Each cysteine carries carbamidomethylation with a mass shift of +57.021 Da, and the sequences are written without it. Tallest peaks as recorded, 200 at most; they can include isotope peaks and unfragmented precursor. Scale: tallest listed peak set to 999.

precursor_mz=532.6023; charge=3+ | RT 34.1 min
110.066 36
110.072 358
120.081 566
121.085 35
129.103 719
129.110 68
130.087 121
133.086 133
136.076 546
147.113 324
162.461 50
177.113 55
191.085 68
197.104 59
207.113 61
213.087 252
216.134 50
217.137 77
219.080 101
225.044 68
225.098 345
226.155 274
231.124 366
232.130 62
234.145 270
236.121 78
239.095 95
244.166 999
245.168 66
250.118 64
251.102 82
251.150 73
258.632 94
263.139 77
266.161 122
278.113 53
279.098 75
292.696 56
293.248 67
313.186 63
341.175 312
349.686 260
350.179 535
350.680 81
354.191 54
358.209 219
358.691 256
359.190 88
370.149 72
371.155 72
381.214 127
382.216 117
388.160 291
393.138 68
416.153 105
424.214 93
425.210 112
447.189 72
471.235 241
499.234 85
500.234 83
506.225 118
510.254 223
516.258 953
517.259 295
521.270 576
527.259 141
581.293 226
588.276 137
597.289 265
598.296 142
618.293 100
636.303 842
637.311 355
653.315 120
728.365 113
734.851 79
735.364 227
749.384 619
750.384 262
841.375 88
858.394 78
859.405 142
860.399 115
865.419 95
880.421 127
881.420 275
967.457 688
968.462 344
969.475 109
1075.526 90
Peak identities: immonium H = 110.072 | y1-H2O = 129.103 | y1-NH3 = 130.087 | immonium Y = 136.076 | y1 = 147.113 | int. SM-CO = 191.085 | int. SH-CO = 197.104 | int. SM = 219.080 | int. SH = 225.098 | y2-H2O = 226.155 | y2 = 244.166 | y2 isotope = 245.168 | b4-NH3++ = 250.118 | int. YS = 251.102 | int. HI = 251.150 | b4++ = 258.632 | int. YN = 278.113 | int. DY = 279.098 | b6-H2O++ = 349.686 | b6-NH3++ = 350.179 | b6-NH3++ isotope = 350.680 | y3 = 358.209 | b6++ = 358.691 | b6++ isotope = 359.190 | int. YSH-H2O = 370.149 | int. YSH = 388.160 | int. DYN = 393.138 | b7++ = 424.214 | int. SMLD = 447.189 | b4-NH3 = 499.234 | int. LDYN = 506.225 | b4 = 516.258 | b4 isotope = 517.259 | y4 = 521.270 | y5-H2O = 618.293 | y5 = 636.303 | y5 isotope = 637.311 | y6 = 749.384 | y6 isotope = 750.384 | y7 = 880.421 | y8 = 967.457 | y8 isotope = 968.462 | b9 = 1075.526
Potential peptides:
- KYSHISMLDYNPK, confident
Calculated mass: 1594.7814 Da | Source protein: Noelin (OLFM1, Q99784) | Protein positions: 445-457 | Organism: Homo sapiens | Measured neutral mass: 1594.785 Da | Residues the ladder does not order: K1-H4

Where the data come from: The sample was prepared from Homo sapiens. Fragmentation type: HCD.